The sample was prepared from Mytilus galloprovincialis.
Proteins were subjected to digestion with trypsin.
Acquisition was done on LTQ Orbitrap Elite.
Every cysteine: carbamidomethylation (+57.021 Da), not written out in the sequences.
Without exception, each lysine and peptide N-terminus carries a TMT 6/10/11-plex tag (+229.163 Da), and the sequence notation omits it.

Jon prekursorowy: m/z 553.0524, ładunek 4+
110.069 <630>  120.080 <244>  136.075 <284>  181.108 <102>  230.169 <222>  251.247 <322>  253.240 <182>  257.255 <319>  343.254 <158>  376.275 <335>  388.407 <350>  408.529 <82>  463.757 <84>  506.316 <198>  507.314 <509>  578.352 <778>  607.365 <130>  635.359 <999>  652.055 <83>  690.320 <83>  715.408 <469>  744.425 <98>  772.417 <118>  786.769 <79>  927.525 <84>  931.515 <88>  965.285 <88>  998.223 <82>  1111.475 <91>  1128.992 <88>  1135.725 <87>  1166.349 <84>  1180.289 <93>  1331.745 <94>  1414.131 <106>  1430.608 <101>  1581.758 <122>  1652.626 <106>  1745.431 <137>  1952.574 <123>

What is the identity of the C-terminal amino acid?
K, that is, lysine.

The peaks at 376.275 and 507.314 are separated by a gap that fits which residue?
Measured gap 131.039 versus residue mass 131.040: a match to methionine (M).

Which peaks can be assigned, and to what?
110.07 (imm H), 120.08 (imm F), 136.08 (imm Y), 230.17 (cleaved tag), 343.25 (b1), 376.28 (y1), 506.32 (b2), 507.31 (y2), 578.35 (y3), 607.37 (a3), 635.36 (b3), 715.41 (y4), 744.43 (a4), 772.42 (b4)

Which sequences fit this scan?
LYEHAVEYFLHAMK
Match probability: 0.99

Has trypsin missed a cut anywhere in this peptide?
Missed cleavages: none.